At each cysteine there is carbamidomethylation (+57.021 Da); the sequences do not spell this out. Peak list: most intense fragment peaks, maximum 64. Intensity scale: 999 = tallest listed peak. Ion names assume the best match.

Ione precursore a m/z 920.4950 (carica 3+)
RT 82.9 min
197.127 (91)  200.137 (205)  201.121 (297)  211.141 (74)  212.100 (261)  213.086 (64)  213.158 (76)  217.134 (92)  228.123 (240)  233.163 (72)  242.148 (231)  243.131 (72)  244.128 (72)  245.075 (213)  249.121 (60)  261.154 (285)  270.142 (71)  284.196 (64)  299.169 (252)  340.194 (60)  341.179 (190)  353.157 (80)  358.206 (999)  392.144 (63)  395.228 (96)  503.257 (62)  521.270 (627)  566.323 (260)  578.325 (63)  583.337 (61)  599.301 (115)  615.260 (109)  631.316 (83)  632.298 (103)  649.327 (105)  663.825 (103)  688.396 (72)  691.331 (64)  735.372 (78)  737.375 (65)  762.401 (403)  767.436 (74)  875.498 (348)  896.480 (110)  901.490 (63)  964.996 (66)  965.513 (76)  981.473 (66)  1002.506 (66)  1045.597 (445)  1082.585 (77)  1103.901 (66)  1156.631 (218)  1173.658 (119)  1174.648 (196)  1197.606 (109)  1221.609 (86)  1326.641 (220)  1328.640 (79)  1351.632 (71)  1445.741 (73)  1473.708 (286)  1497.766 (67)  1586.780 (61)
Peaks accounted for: y2 +NK at 261.154, y3 +P at 358.206, y4 +Y at 521.270, y5 +Q at 649.327, y6 +L at 762.401, y7 +L at 875.498, y9 +GL at 1045.597, y10 +Q at 1173.658, b7 at 767.436, b8 +E at 896.480, b10 +SV at 1082.585, b11 +D at 1197.606, b11++ at 599.301, b12 +E at 1326.641, b12++ at 663.825, b13 +F at 1473.708, b14 +I at 1586.780, y2-NH3 at 244.128, y3-H2O at 340.194, y3-NH3 at 341.179, y4-H2O at 503.257, y5-NH3 at 632.298, y10-NH3 at 1156.631, b5-NH3 at 566.323, b9-H2O at 965.513, internal NP at 212.100, internal IQ at 242.148, internal DE at 245.075, internal GLL at 284.196, internal IQG at 299.169, internal DEF at 392.144, internal PSESVD at 615.260
Leading candidate: KIINNPSESVDEFIQGLLLQYPNK
Est. probability: 99%
Error: +3.3 ppm | Bond coverage: 14 of 23 | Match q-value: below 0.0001 | Precursor neutral mass: 2758.463 Da | Order not fixed by the main ion series: K1-S7, S9-V10, G16-L17, N23-K24

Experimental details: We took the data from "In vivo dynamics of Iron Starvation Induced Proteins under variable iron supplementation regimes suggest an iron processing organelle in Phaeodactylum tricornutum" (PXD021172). The sample was sourced from Phaeodactylum tricornutum. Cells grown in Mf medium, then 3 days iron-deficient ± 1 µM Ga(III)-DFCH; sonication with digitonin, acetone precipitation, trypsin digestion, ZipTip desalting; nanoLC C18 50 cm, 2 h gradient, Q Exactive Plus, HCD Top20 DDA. Sample details: material: cells. Proteolytic enzyme: trypsin. The spectra were recorded on Q Exactive Plus.